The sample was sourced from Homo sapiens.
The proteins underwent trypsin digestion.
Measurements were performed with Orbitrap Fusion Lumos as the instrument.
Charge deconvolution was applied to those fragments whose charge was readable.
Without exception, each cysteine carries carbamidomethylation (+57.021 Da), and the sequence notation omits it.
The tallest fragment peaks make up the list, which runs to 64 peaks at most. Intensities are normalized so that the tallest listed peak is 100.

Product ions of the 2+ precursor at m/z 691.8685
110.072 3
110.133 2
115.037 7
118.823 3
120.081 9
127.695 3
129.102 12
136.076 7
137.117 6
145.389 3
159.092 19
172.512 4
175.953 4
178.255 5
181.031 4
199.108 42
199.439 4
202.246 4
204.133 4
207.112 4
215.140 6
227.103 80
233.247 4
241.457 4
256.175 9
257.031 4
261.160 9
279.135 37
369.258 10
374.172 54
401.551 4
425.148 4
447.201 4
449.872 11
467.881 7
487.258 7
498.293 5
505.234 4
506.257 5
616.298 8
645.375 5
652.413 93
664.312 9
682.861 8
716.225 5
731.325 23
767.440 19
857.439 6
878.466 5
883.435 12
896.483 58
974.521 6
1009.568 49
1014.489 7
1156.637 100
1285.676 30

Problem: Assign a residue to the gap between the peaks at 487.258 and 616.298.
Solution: The difference is 129.040, which corresponds to glutamate (E), residue mass 129.043.

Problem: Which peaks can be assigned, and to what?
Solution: 256.175: y2 | 369.258: y3 | 652.413: y6 | 767.440: y7 | 896.483: y8 | 1009.568: y9 | 1156.637: y10 | 1285.676: y11 | 227.103: b2 | 374.172: b3 | 487.258: b4 | 616.298: b5 | 731.325: b6 | 1014.489: b9 | 137.117: y1-H2O | 878.466: y8-H2O | 199.108: a2 | 682.861: p-H2O++ | 215.140: internal-LT | 261.160: internal-FL | 498.293: internal-PSVLT | 505.234: internal-FLED | 120.081: immonium F

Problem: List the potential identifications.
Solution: PEFLEDPSVLTK(+8.01)
Match probability: 99%

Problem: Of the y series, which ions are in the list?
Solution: y2, y3, y6, y7, y8, y9, y10 and y11.

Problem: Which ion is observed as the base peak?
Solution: The peak at m/z 1156.637 is y10: the last 10 residues (FLEDPSVLTK), charge 1+.